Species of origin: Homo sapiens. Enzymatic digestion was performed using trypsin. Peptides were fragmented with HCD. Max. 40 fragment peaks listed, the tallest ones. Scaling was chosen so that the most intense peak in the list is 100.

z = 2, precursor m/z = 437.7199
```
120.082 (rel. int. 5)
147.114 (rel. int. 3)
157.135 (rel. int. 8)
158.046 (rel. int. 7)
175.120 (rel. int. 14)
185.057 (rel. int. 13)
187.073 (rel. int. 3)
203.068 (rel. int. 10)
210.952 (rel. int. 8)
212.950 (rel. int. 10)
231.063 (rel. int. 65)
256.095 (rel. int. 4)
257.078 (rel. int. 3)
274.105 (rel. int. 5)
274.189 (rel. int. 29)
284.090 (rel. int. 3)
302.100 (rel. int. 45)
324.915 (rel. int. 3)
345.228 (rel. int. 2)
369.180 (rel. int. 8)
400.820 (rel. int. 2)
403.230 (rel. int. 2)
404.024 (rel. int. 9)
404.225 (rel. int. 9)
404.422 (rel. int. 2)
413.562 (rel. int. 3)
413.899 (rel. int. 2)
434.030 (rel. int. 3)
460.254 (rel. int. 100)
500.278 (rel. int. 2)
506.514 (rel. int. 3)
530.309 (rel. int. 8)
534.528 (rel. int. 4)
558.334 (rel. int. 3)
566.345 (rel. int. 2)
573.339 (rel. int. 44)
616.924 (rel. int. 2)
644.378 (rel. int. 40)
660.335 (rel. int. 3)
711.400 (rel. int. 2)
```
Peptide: N(deam)DAIGEVR (confidence 99%)
Modifications: deamidation on N1 | Molecular formula: C35H59N11O15 | Calculated mass: 873.4192 Da | Bond coverage: 6 of 7 | Taxon: Homo sapiens | Neutral mass: 873.425 Da | Residues the ladder does not order: N1-D2
Marked peaks:
```
120.082 (rel. int. 5) <unassigned>
147.114 (rel. int. 3) <unassigned>
157.135 (rel. int. 8) <unassigned>
158.046 (rel. int. 7) <unassigned>
175.120 (rel. int. 14) <y1>
185.057 (rel. int. 13) <unassigned>
187.073 (rel. int. 3) <DA internal>
203.068 (rel. int. 10) <a2>
210.952 (rel. int. 8) <unassigned>
212.950 (rel. int. 10) <unassigned>
231.063 (rel. int. 65) <b2>
256.095 (rel. int. 4) <unassigned>
257.078 (rel. int. 3) <unassigned>
274.105 (rel. int. 5) <a3>
274.189 (rel. int. 29) <y2>
284.090 (rel. int. 3) <b3-H2O>
302.100 (rel. int. 45) <b3>
324.915 (rel. int. 3) <unassigned>
345.228 (rel. int. 2) <unassigned>
369.180 (rel. int. 8) <unassigned>
400.820 (rel. int. 2) <unassigned>
403.230 (rel. int. 2) <y3>
404.024 (rel. int. 9) <unassigned>
404.225 (rel. int. 9) <unassigned>
404.422 (rel. int. 2) <unassigned>
413.562 (rel. int. 3) <unassigned>
413.899 (rel. int. 2) <unassigned>
434.030 (rel. int. 3) <unassigned>
460.254 (rel. int. 100) <y4>
500.278 (rel. int. 2) <unassigned>
506.514 (rel. int. 3) <unassigned>
530.309 (rel. int. 8) <unassigned>
534.528 (rel. int. 4) <unassigned>
558.334 (rel. int. 3) <unassigned>
566.345 (rel. int. 2) <unassigned>
573.339 (rel. int. 44) <y5>
616.924 (rel. int. 2) <unassigned>
644.378 (rel. int. 40) <y6>
660.335 (rel. int. 3) <unassigned>
711.400 (rel. int. 2) <unassigned>
```